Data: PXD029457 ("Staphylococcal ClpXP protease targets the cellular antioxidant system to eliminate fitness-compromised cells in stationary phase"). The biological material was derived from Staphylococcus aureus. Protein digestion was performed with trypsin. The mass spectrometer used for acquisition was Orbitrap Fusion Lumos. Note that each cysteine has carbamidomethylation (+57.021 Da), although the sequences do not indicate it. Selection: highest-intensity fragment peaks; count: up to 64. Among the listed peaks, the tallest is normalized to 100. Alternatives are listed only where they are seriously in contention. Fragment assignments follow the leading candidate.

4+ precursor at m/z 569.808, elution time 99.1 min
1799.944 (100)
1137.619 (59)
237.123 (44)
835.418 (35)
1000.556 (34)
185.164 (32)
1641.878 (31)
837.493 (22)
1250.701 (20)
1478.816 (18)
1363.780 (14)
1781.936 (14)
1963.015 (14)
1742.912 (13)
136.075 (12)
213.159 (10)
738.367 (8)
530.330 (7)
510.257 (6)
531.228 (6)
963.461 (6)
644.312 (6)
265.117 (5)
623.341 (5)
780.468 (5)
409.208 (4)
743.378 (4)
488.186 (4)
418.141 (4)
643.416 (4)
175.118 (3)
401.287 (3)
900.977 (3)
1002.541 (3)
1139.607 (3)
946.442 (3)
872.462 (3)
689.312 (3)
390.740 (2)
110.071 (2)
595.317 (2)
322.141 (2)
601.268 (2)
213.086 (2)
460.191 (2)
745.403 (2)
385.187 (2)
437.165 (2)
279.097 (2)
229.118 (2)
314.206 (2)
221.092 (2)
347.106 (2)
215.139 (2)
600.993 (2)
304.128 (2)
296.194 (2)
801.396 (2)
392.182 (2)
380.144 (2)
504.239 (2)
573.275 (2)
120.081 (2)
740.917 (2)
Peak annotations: {"y1+": 175.118, "y3+": 401.287, "y4+": 530.330, "y5+": 643.416, "y6+": 780.468, "y6++": 390.740, "y7+": 837.493, "y8+": 1000.556, "y9+": 1137.619, "y10+": 1250.701, "y11+": 1363.780, "y12+": 1478.816, "y13+": 1641.878, "y14+": 1742.912, "y15+": 1799.944, "y16+": 1963.015, "b2+": 213.159, "b3+": 314.206, "b10+": 1139.607, "y15-H2O+": 1781.936, "b3-H2O+": 296.194, "a2+": 185.164, "internal IT": 215.139, "internal YG": 221.092, "internal DL": 229.118, "internal TY-CO": 237.123, "internal TY": 265.117, "internal YD": 279.097, "internal TYG-H2O": 304.128, "internal TYG": 322.141, "internal TYD": 380.144, "internal YDL": 392.182, "internal GTYD": 437.165, "H immonium": 110.071, "Y immonium": 136.075}
Call: VITYGTYDLLHYGHIELLR - very high
Modifications: none | Molecular formula: C107H162N26O29 | Monoisotopic mass: 2275.2001 Da | Matched intensity: 80% | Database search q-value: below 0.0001 | Residues the ladder does not order: V1-I2